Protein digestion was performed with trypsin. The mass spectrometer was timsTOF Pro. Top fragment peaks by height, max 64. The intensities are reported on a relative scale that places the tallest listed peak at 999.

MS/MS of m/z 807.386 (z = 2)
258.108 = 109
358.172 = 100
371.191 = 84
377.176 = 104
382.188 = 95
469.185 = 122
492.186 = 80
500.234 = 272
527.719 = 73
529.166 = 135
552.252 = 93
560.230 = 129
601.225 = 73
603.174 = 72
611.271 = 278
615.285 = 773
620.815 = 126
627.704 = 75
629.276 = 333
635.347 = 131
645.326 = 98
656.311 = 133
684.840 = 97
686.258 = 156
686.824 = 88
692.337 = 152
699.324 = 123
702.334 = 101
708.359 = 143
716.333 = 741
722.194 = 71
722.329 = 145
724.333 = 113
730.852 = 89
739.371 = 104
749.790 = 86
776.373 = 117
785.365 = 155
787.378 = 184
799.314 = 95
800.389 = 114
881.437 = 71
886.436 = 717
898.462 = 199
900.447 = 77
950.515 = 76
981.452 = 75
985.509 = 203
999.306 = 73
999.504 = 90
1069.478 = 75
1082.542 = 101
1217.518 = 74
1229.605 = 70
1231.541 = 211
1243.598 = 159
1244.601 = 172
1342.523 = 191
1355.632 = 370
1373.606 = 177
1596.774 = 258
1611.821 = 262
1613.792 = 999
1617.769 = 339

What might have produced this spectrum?
* ELQEEVGITPQHFS, probability 0.99

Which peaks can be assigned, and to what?
615.285 y5; 716.333 y6 +T; 886.436 y8 +GI; 985.509 y9 +V; 1243.598 y11 +EE; 371.191 b3 +ELQ; 500.234 b4 +E; 629.276 b5 +E; 785.365 b7 +VG; 999.504 b9 +IT; 611.271 b5-H2O; 1244.601 y11 isotope

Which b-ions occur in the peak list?
b3, b4, b5, b7 and b9.

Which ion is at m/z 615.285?
m/z 615.285 is labelled y5, which refers to the last 5 residues (PQHFS), charge 1+.

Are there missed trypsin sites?
It has none.